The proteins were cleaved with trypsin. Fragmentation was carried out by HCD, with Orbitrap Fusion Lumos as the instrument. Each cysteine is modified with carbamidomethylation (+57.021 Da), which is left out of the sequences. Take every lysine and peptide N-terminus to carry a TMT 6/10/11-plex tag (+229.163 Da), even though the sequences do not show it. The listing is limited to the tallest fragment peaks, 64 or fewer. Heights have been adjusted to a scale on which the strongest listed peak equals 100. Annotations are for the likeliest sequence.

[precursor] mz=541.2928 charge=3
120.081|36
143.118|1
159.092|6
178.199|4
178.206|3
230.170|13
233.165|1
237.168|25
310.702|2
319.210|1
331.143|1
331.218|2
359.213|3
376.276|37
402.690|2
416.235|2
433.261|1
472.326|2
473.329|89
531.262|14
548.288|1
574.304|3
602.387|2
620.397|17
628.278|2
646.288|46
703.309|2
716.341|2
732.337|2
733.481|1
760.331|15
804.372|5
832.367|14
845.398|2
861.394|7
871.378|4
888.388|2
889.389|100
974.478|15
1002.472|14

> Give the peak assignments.
y1 +K 376.276
y2 +P 473.329
y2 2+ 237.168
y3 +F 620.397
y3 2+ 310.702
y4 +I 733.481
b1 +E 359.213
b2 +G 416.235
b3 +D 531.262
b4 +D 646.288
b5 +W 832.367
b6 +G 889.389
b7 +I 1002.472
y3-H2O 602.387
b4-H2O 628.278
b6-H2O 871.378
a1 331.218
a5 804.372
a6 861.394
a7 974.478
imm(F) 120.081
imm(W) 159.092
cleaved tag 230.170

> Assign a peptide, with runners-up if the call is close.
  EGDDWGIFPK [almost certain]

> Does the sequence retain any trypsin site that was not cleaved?
No missed sites.

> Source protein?
Peptidyl-prolyl cis-trans isomerase D (Ppid, Q9CR16), residues 186 to 195.